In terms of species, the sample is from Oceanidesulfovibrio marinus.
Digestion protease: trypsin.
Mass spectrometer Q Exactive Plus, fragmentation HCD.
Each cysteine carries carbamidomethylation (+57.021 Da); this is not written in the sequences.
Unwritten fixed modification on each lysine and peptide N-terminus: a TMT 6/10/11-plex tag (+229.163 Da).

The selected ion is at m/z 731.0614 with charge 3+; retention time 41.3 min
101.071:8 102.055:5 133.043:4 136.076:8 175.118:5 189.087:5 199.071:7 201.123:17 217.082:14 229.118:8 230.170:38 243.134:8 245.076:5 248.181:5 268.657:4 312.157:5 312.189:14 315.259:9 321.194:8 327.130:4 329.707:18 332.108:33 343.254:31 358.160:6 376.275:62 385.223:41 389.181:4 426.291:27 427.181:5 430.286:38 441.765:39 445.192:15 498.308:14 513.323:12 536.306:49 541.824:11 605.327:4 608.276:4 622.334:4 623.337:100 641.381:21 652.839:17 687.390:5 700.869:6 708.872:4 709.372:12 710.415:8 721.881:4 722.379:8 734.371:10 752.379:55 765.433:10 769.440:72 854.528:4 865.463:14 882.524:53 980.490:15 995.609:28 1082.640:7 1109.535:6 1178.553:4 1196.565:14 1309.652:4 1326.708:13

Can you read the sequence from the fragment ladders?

For the precursor at m/z 731.0614 in charge state 3+, the neutral mass is 2190.162 Da.

y series | from C-terminus | start H2O + H+ (19.018):
y1 376.275: +357.257 = K(+229.16)
y2 536.306: +160.031 = C(+57.02)
y3 623.337: +87.031 = S
y4 752.379: +129.042 = E
y5 865.463: +113.084 = L/I
y6 980.490: +115.027 = D
y7 1109.535: +129.045 = E
y8 1196.565: +87.030 = S
y9 1309.652: +113.087 = L/I
Subtracting the last y ion from MH+: 881.52 = residues not identified by this step

b series, read from the N-terminus, starting from a proton (1.007):
b2 426.291: +425.284 = a gap that may be P + V, after taking off the terminal +229.16 (this step gives no order)
b3 513.323: +87.032 = S
b4 641.381: +128.058 = Q
b5 769.440: +128.059 = Q
b6 882.524: +113.084 = L/I
b7 995.609: +113.085 = L/I
b8 1082.640: +87.031 = S
b10 1326.708: +244.068 = a gap that may be D + E (this step gives no order)

Together the steps give {425.284}SQQLLSEDLESCK, with each open stretch written as its mass. L stands for leucine or isoleucine, which have the same mass.

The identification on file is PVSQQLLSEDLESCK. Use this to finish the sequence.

425.284 Da is [+229.1629]-PV, whose residues add up to 425.284.
Whole peptide: calculated 2190.161 Da, measured 2190.162.

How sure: 99%
Ions assigned: imm. Q = 101.071 | imm. E = 102.055 | imm. C(cam) = 133.043 | int SE-28 = 189.087 | int SE-18 = 199.071 | int LS = 201.123 | int SE = 217.082 | int DL = 229.118 | cleaved tag = 230.170 | int LE = 243.134 | int ED = 245.076 | y2^2 = 268.657 | int SED = 332.108 | int EDL = 358.160 | y1 = 376.275 | b2 = 426.291 | int LSED = 445.192 | b3 = 513.323 | y2 = 536.306 | y3-18 = 605.327 | y3 = 623.337 | b4 = 641.381 | y4-18 = 734.371 | y4 = 752.379 | b5 = 769.440 | a6 = 854.528 | y5 = 865.463 | b6 = 882.524 | y6 = 980.490 | b7 = 995.609 | b8 = 1082.640 | y7 = 1109.535 | y8-18 = 1178.553 | y8 = 1196.565 | y9 = 1309.652 | b10 = 1326.708